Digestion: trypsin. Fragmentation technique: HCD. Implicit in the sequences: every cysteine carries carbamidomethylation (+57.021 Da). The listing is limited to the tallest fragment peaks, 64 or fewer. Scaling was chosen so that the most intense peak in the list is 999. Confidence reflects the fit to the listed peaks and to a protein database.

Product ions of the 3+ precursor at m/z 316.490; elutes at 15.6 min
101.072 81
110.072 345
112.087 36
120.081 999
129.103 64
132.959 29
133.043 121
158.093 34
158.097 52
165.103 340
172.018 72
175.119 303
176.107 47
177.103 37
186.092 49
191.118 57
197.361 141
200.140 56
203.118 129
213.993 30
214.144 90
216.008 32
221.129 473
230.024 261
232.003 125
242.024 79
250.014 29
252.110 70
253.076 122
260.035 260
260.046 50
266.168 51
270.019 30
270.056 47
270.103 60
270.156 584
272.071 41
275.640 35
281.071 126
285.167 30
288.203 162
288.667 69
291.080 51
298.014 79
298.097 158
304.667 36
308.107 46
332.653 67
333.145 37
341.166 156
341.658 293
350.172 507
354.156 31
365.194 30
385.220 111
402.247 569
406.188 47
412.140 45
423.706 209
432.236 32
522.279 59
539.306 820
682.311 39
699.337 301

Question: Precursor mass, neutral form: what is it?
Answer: A neutral mass of 946.448 Da follows from (m/z − 1.00728) × 3.

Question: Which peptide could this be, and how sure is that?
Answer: TFCHNLR
Confidence: 99%

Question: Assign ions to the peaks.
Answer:
m/z 110.07: imm(H)
m/z 112.09: imm(R-NH3)
m/z 120.08: imm(F)
m/z 133.04: imm(C(cam))
m/z 158.09: y_1-NH3
m/z 175.12: y_1
m/z 221.13: a_2
m/z 252.11: int. HN
m/z 270.10: int. CH-CO
m/z 270.16: y_4^2+
m/z 288.20: y_2
m/z 298.10: int. CH
m/z 308.11: int. FC
m/z 341.66: y_5-NH3^2+
m/z 350.17: y_5^2+
m/z 365.19: int. HNL
m/z 385.22: y_3-NH3
m/z 402.25: y_3
m/z 412.14: int. CHN
m/z 423.71: y_6^2+
m/z 522.28: y_4-NH3
m/z 539.31: y_4
m/z 682.31: y_5-NH3
m/z 699.34: y_5

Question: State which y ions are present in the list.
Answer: y1, y2, y3, y4, y5 and y6.

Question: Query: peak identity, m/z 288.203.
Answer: For m/z 288.203, the assignment is y_2: the last 2 residues (LR), charge 1+.

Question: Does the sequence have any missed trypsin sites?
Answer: Zero.

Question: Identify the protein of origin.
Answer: Peregrin (BRPF1, P55201), residues 9 to 15.